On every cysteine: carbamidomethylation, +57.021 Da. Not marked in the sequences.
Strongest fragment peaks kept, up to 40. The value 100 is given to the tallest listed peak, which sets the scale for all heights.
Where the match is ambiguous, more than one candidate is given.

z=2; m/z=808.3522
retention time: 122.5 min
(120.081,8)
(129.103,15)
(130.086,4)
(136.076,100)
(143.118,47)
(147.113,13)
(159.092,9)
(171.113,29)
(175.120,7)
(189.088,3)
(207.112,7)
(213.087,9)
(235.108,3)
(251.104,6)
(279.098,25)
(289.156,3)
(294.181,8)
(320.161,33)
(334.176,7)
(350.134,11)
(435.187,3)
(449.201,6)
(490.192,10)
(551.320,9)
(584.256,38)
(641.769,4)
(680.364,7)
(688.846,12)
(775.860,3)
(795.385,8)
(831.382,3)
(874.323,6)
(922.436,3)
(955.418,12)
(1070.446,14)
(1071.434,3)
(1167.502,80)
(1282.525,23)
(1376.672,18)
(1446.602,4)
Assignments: Imm-Y at 136.076, y10 at 1167.502, a2 at 143.118, y10++ at 584.256, b2 at 171.113, internal YD at 279.098, y11 at 1282.525, y1-H2O at 129.103, y9 at 1070.446, y1 at 147.113, y8 at 955.418, internal DP at 213.087, y5 at 551.320, y7 at 795.385, y2 at 294.181, Imm-F at 120.081, b3 at 334.176, y6 at 680.364, internal YD-CO at 251.104, b4 at 449.201, y11++ at 641.769, y1-NH3 at 130.086
Ranking:
* GLYDPDCDESGLFK	firm, 99%
Modifications: only the fixed ones | Calculated monoisotopic mass: 1614.6872 Da | Precursor error: +1.6 ppm | Intensity explained: 77% | Protein: Epithelial cell adhesion molecule (EPCAM, P16422) | Protein positions: 93-106 | Precursor neutral mass: 1614.690 Da

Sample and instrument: Species: Homo sapiens. Recorded for this sample: material: cell line. Fragmentation | HCD.